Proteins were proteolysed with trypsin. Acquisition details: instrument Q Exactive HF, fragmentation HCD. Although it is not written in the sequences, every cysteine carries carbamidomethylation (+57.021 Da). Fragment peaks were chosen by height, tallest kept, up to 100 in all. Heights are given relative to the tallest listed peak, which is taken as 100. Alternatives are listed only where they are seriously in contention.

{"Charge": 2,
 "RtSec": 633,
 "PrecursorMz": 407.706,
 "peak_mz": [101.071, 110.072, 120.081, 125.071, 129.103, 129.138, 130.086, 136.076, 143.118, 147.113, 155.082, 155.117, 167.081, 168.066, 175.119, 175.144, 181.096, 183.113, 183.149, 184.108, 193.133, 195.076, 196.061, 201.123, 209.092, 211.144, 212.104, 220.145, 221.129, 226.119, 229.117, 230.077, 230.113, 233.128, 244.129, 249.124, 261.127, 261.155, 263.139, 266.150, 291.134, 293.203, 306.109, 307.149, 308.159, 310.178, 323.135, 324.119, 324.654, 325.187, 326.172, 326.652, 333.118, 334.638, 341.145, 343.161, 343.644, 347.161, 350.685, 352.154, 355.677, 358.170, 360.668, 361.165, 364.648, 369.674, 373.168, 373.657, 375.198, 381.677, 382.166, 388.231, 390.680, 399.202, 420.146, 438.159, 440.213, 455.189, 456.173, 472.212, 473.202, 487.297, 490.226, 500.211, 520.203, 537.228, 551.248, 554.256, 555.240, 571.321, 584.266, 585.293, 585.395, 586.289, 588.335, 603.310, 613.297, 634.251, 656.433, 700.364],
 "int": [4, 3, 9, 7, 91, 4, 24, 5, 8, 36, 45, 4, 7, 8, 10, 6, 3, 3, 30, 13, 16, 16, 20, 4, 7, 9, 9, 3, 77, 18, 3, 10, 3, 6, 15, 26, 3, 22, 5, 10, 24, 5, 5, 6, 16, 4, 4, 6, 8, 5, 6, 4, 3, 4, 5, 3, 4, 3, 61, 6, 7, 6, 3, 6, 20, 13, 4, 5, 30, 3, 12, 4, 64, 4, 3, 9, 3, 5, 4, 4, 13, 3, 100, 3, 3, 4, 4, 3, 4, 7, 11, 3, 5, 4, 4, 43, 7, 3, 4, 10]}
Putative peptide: NPLDNNK, probability 0.99
Modifications: none
Molecular formula: C33H55N11O13
Monoisotopic mass: 813.3981 Da
Explained intensity: 44%
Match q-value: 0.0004
Residues whose order the peaks leave open: none
What each peak is: y1-18 at 129.103, y1-17 at 130.086, y1 at 147.113, a2 at 184.108, b2-17 at 195.076, b2 at 212.104, y2-17 at 244.129, y2 at 261.155, b3-17 at 308.159, b3 at 325.187, PLD internal at 326.172, LDN internal at 343.161, y6^2 at 350.685, y3-17 at 358.170, y3 at 375.198, b4 at 440.213, y4-18 at 472.212, y4-17 at 473.202, y4 at 490.226, b5-17 at 537.228, b5 at 554.256, y5-18 at 585.293, y5-17 at 586.289, y5 at 603.310, y6 at 700.364